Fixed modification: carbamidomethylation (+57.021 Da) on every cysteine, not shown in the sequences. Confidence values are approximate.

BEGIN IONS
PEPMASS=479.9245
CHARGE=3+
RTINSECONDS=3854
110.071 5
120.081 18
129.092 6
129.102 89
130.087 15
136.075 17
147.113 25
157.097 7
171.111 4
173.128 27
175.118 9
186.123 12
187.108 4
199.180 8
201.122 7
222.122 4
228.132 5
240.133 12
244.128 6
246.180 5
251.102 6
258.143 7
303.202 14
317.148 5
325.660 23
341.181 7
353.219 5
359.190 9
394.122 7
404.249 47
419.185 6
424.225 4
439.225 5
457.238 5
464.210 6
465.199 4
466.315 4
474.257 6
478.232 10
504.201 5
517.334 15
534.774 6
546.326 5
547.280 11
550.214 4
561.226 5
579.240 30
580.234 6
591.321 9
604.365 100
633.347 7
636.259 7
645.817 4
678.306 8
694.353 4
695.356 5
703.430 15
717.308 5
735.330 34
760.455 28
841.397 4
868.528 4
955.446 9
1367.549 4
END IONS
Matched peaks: 147.113: y1; 246.180: y2; 303.202: y3; 404.249: y4; 517.334: y5; 604.365: y6; 703.430: y7; 760.455: y8; 186.123: b2; 464.210: b4; 579.240: b5; 678.306: b6; 735.330: b7; 129.102: y1-H2O; 130.087: y1-NH3; 561.226: b5-H2O; 157.097: int VG; 173.128: int SI-CO; 187.108: int VS; 201.122: int SI; 240.133: int TGV-H2O; 244.128: int GVS; 258.143: int TGV; 359.190: int SITG; 394.122: int YDD; 136.075: imm(Y)
Match: GKYDDVGVSITGVK (near certain)
Chemical formula: C63H104N16O22 | Cleavages seen: 11 of 13 | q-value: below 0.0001 | Protein: Glycine betaine ABC transporter glycine betaine-binding lipoprotein (BATR1942_20145, A0ABM5M467) | Taxon: Bacillus atrophaeus | Observed mass: 1436.752 Da

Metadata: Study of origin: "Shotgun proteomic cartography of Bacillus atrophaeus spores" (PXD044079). Sample: Bacillus atrophaeus ATCC 9372. Experimental condition: strain: ATCC 9372; material: spores; extract: SDS-PAGE single band, trypsin digest. Digested with trypsin. The spectra were recorded on Q Exactive HF.